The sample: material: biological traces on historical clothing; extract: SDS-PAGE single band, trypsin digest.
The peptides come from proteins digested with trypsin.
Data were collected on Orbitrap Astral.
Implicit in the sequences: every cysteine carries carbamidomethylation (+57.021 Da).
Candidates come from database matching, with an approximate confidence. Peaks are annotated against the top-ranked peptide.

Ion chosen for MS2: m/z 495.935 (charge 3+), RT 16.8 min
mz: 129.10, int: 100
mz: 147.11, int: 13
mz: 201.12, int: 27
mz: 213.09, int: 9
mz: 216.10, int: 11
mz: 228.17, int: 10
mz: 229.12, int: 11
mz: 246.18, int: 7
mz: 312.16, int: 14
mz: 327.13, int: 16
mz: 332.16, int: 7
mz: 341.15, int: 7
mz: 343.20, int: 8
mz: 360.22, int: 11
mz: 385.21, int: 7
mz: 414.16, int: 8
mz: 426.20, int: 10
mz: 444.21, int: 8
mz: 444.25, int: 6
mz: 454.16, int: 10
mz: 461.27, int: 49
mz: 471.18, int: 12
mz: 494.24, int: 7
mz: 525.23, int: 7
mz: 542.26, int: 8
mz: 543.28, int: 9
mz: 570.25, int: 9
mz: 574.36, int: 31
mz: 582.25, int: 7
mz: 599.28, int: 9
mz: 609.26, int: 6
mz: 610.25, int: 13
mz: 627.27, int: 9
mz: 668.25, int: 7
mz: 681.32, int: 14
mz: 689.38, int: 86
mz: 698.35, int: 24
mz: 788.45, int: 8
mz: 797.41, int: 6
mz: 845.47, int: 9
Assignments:
129.10	y_1-H2O
147.11	y_1
201.12	int(DL-CO)
213.09	int(PD)
216.10	int(TN)
228.17	b_2
229.12	int(DL)
246.18	y_2
312.16	b_6-H2O++
327.13	int(PDN)
343.20	y_3-NH3
360.22	y_3
414.16	int(PDNS)
444.21	int(DLTN)
444.25	y_4-NH3
461.27	y_4
471.18	int(PDNSG)
570.25	int(PDNSGV)
574.36	y_5
681.32	b_7-NH3
689.38	y_6
698.35	b_7
788.45	y_7
797.41	b_8
845.47	y_8
Proposed peptide: VKPDNSGVDLTNVK - 99%
Molecular formula: C63H108N18O23
Theoretical neutral mass: 1484.7835 Da
Intensity explained: 81%
Bonds covered: 9 of 13
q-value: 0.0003
Observed mass: 1484.783 Da
Residues whose order the peaks leave open: V1-K2, P3-S6